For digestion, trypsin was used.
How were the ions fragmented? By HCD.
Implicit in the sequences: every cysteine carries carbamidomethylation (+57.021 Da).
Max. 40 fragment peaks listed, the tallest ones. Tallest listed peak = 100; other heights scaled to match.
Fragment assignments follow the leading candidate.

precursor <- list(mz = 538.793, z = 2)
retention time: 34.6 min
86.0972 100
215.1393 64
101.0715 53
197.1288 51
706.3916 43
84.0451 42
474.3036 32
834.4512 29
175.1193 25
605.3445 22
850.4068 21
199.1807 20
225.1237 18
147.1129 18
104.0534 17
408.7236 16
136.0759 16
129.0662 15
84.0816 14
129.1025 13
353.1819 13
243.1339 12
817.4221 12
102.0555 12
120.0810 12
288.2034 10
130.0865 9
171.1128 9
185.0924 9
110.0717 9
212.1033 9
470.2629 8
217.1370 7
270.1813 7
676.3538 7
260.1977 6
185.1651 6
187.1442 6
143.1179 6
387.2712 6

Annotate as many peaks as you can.
175.1193 → y1
288.2034 → y2
387.2712 → y3
474.3036 → y4
605.3445 → y5
706.3916 → y6
834.4512 → y7
243.1339 → b2
817.4221 → y7-NH3
408.7236 → y7-H2O++
225.1237 → b2-H2O
353.1819 → b3-H2O
102.0555 → a1
215.1393 → a2
84.0451 → E-H2O immonium
86.0972 → L/I immonium
101.0715 → Q immonium
104.0534 → M immonium

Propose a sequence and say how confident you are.
1. EIQTMSVLR, 99%